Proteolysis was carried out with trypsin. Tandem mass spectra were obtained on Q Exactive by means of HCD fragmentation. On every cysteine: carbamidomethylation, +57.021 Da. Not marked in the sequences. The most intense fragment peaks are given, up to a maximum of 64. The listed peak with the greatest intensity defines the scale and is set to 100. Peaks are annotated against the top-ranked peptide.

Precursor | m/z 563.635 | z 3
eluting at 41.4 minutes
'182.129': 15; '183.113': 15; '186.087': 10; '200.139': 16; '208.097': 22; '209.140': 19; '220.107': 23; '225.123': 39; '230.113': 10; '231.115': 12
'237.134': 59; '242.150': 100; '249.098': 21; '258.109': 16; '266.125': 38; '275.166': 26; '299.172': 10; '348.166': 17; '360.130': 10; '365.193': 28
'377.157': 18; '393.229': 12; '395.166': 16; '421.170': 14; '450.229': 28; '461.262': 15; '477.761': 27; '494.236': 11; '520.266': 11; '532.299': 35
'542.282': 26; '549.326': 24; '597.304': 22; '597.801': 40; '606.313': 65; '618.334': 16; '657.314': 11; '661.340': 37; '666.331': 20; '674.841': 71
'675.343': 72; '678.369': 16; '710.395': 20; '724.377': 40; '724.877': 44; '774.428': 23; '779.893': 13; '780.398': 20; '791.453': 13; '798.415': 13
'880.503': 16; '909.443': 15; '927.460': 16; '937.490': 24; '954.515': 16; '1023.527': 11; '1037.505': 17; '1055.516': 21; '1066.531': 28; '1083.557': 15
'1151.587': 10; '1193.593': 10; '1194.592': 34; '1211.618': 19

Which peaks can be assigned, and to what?
int. VH-CO 209.140, b2-NH3 225.123, int. QE-CO 230.113, int. VH 237.134, b2 242.150, int. QE 258.109, int. HQ 266.125, y4(2+) 275.166, int. QVH 365.193, int. HQE-H2O 377.157, int. HQE 395.166, int. QEY 421.170, y10(3+) 450.229, y3-NH3 461.262, y7(2+) 477.761, int. VHQE 494.236, y4-NH3 532.299, y8(2+) 542.282, y4 549.326, b10-H2O(2+) 597.304, y5-NH3 661.340, y10-NH3(2+) 666.331, y10(2+) 674.841, y10(2+) 13C 675.343, y5 678.369, y11(2+) 724.377, y11(2+) 13C 724.877, y6-NH3 774.428, y12-NH3(2+) 779.893, y12-NH3(2+) 13C 780.398, y6 791.453, y7-NH3 937.490, y7 954.515, y8-NH3 1066.531, y8 1083.557, b10-H2O 1193.593

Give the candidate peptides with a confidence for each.
LQVHQEYLEAFRR - 0.99